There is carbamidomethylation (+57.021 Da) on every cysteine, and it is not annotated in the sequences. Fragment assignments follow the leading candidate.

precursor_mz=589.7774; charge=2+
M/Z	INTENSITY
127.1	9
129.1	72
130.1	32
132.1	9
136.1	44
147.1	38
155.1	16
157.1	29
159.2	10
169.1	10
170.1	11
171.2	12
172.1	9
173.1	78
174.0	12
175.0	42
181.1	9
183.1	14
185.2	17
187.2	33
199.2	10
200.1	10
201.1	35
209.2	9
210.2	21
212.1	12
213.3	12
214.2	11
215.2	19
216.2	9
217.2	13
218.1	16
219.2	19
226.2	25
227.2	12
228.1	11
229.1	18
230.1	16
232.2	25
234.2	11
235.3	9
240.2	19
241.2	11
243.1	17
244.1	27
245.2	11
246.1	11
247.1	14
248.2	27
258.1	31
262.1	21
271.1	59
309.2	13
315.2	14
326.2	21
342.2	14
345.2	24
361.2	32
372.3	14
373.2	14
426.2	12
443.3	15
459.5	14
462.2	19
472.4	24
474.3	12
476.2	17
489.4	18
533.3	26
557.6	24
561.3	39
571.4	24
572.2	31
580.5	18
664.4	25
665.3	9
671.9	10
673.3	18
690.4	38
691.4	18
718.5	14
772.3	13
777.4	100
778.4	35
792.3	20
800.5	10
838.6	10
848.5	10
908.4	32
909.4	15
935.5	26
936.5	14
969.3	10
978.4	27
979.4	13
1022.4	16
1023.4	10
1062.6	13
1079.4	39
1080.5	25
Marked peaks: {"175.0": "y1 +R", "262.1": "y2 +S", "462.2": "y4 +AE", "533.3": "y5 +A", "664.4": "y6 +M", "792.3": "y7 +Q", "978.4": "y9 +GE", "201.1": "b2 +SL", "258.1": "b3 +G", "157.1": "y1-H2O", "244.1": "y2-H2O", "373.2": "y3-H2O", "183.1": "b2-H2O", "240.2": "b3-H2O", "173.1": "a2", "665.3": "y6+i", "979.4": "y9+i"}
Peptide candidates:
- SLGEQMAAESR: 0.99
PTMs: none; Monoisotopic mass: 1177.5397 Da; Mass error: +0.4 ppm; Matched intensity: 21%; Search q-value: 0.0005; Source protein: Pleckstrin homology-like domain family B member 3 (PHLDB3, Q6NSJ2); Precursor neutral mass: 1177.540 Da; Stretches of unproven order: S1-L2, A8-E9

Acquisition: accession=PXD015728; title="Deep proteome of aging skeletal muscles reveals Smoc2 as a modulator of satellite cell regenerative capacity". The origin of the sample is Homo sapiens. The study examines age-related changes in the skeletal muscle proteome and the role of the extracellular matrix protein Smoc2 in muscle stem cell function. The digest was prepared with trypsin. Recorded on Orbitrap Fusion Lumos. Fragment m/z values are accurate only to about 0.5.